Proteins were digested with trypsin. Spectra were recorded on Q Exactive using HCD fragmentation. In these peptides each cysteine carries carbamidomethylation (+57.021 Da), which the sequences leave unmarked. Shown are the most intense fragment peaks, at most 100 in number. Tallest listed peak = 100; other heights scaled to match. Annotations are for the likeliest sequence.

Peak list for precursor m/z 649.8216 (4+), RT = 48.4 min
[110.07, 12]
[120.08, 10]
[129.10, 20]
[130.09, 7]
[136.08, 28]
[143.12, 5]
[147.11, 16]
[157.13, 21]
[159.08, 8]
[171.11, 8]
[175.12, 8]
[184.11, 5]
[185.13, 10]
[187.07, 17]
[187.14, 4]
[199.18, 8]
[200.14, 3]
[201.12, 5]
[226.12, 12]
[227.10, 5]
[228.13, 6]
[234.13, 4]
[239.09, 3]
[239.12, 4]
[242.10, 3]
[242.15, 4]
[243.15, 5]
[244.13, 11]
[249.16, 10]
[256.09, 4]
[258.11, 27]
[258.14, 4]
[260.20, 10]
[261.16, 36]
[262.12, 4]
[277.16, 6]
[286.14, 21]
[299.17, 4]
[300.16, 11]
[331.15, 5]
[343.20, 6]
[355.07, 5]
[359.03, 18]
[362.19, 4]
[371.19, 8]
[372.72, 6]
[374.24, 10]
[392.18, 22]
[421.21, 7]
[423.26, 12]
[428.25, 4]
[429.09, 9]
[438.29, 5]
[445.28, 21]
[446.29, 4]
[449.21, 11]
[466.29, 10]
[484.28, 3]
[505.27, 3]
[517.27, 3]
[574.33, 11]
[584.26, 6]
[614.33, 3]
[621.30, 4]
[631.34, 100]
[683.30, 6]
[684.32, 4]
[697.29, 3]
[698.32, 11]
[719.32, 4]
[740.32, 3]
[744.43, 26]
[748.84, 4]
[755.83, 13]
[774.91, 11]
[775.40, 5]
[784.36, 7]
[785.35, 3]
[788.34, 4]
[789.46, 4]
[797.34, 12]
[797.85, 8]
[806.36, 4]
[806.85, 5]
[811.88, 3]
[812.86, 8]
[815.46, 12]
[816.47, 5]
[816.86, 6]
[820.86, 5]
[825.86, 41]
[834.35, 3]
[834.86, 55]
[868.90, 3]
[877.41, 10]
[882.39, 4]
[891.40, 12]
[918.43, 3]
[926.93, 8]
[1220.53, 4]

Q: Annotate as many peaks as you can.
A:
mz,ion
147.11,y1
261.16,y2
374.24,y3
445.28,y4
574.33,y5
631.34,y6
744.43,y7
372.72,y7++
815.46,y8
286.14,b3
449.21,b4
584.26,b10++
698.32,b12++
755.83,b13++
806.36,b14++
834.86,b15++
891.40,b16++
926.93,b17++
129.10,y1-H2O
130.09,y1-NH3
243.15,y2-H2O
244.13,y2-NH3
428.25,y4-NH3
484.28,y10-H2O++
797.34,b14-H2O++
825.86,b15-H2O++
882.39,b16-H2O++
258.14,a3
421.21,a4
143.12,internal-GL-CO
157.13,internal-LA-CO
159.08,internal-TG
171.11,internal-GL
185.13,internal-LA
187.07,internal-GE
200.14,internal-LN-CO
201.12,internal-TV
228.13,internal-LN
242.15,internal-GLA
249.16,internal-LY-CO
258.11,internal-GEA
277.16,internal-LY
299.17,internal-ALN
300.16,internal-LGE
343.20,internal-TGLA
371.19,internal-ALGE
392.18,internal-DLY
505.27,internal-DLYI
110.07,H immonium
136.08,Y immonium

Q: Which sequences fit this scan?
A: GDLYIDDHHTVEDTGLALGEALNK (99%)

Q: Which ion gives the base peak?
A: mz=631.34; ion=y6; description=the last 6 residues (GEALNK), charge 1+

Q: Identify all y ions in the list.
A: y1, y2, y3, y4, y5, y6, y7 and y8.